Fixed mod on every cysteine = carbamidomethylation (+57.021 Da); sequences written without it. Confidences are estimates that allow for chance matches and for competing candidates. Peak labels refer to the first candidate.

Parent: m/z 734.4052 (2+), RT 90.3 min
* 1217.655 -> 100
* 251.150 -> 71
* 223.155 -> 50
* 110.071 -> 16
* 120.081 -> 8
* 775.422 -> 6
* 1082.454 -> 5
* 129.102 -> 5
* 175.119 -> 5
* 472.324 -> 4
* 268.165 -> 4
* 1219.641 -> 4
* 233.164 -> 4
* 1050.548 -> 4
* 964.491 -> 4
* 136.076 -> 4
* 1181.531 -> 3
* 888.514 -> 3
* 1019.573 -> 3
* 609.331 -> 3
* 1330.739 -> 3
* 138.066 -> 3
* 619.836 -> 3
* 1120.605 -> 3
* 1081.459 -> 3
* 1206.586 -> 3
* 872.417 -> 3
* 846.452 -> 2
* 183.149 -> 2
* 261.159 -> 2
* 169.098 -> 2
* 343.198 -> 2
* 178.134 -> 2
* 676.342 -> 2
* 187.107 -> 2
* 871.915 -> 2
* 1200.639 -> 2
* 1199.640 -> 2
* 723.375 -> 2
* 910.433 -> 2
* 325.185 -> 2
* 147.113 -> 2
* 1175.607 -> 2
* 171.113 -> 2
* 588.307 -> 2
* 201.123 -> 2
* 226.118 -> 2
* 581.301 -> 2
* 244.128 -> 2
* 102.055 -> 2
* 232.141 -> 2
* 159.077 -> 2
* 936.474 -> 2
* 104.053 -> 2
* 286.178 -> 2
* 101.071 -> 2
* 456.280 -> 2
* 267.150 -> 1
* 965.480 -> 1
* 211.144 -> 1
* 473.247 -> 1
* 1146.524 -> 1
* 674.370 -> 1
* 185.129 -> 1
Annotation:
- 175.119: y_1+ +R
- 472.324: y_4+ +LAL
- 888.514: y_8+
- 1120.605: y_10+ +TM
- 1217.655: y_11+ +P
- 609.331: y_11++
- 1330.739: y_12+ +L
- 251.150: b_2+ +HL
- 1199.640: y_11-H2O+
- 1200.639: y_11-NH3+
- 223.155: a_2+
- 183.149: int. LP-CO
- 185.129: int. LA
- 211.144: int. LP
- 104.053: M immonium
- 110.071: H immonium
Proposed sequence: HLPTMLTSDLALR (prob. 0.99)
Calculated mass: 1466.7915 Da
Matched intensity: 68%
Measured neutral mass: 1466.796 Da
Order not shown by the fragments: T4-M5, L6-D9, L10-L12

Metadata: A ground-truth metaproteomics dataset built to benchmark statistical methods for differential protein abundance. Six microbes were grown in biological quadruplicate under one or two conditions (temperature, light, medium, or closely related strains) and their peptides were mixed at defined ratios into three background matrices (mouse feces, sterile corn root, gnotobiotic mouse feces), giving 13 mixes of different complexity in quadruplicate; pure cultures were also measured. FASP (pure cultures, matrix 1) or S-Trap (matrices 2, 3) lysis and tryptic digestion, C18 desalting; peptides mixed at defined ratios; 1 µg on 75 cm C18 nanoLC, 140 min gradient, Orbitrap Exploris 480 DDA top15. Proteins were subjected to digestion with trypsin. Acquisition details: instrument Orbitrap Exploris 480, fragmentation HCD.